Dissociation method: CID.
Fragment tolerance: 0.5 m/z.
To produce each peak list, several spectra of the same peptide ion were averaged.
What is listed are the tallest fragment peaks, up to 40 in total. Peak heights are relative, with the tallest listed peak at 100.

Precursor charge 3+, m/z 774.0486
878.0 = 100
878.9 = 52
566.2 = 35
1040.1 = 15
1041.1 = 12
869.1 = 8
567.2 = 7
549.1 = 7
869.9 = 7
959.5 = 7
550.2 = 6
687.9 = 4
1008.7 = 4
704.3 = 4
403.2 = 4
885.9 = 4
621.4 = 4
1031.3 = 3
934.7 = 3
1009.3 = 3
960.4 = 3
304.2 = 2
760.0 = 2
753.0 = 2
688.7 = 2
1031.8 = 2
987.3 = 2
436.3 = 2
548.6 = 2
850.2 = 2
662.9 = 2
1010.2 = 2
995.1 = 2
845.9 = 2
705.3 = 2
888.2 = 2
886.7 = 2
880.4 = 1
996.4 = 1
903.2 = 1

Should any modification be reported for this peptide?
Yes, oxidation on M9 and oxidation on M16.

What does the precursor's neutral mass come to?
The m/z less the proton mass (1.00728), all multiplied by 3, is 2319.124 Da.

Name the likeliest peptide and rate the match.
* GALPNIPGM(ox)ELTDNLM(ox)AFVER, confident

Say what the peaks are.
y2 = 304.2, y3 = 403.2, b6 = 566.2, b6 isotope = 567.2, y5 = 621.4, y15++ = 878.0, b17++ = 885.9, y16++ = 934.7, b18++ = 959.5, b19++ = 1009.3, y18++ = 1040.1

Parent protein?
Mannitol-1-phosphate 5-dehydrogenase (mtlD, P09424), residues 191 to 211.

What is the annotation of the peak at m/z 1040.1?
m/z 1040.1 = y18++; the last 18 residues (PNIPGMELTDNLMAFVER), charge 2+.